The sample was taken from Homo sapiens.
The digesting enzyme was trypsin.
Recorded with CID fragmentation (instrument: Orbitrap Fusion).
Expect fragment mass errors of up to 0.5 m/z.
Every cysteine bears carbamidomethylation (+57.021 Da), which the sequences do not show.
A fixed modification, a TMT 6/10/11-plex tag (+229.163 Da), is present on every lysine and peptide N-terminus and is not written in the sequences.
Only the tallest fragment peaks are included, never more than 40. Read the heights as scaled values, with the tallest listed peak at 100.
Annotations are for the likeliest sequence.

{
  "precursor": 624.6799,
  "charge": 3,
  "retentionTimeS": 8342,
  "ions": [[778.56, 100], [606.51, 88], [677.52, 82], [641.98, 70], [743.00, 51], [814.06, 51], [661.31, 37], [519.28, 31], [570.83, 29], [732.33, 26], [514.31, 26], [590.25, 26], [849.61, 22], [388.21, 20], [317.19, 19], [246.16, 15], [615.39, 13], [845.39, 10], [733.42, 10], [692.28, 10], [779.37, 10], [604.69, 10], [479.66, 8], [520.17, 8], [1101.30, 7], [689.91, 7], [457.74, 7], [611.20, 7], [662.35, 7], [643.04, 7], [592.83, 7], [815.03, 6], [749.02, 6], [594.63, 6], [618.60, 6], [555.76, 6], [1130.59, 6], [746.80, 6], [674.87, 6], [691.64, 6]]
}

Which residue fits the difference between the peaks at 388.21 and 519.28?
Observed difference: 131.07. Matching residue: methionine (M). Residue mass: 131.04.

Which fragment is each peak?
y2 +AR 246.16
y3 +A 317.19
y4 +A 388.21
y5 +M 519.28
y6 +A 590.25
y7 +A 661.31
y8 +A 732.33
y9 +L 845.39
y10++ +L 479.66
b6++ 457.74
b7++ +L 514.31
b8++ +L 570.83
b9++ +A 606.51
b10++ +A 641.98
b11++ +A 677.52
b12++ +M 743.00
b13++ +A 778.56
b14++ +A 814.06
b15++ +A 849.61
y5 isotope 520.17
y7 isotope 662.35
y8 isotope 733.42

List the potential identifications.
- TPTQEQLLAAAMAAAR [confident, 99%]

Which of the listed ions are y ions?
y2, y3, y4, y5, y6, y7, y8, y9 and y10.

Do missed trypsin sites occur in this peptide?
No.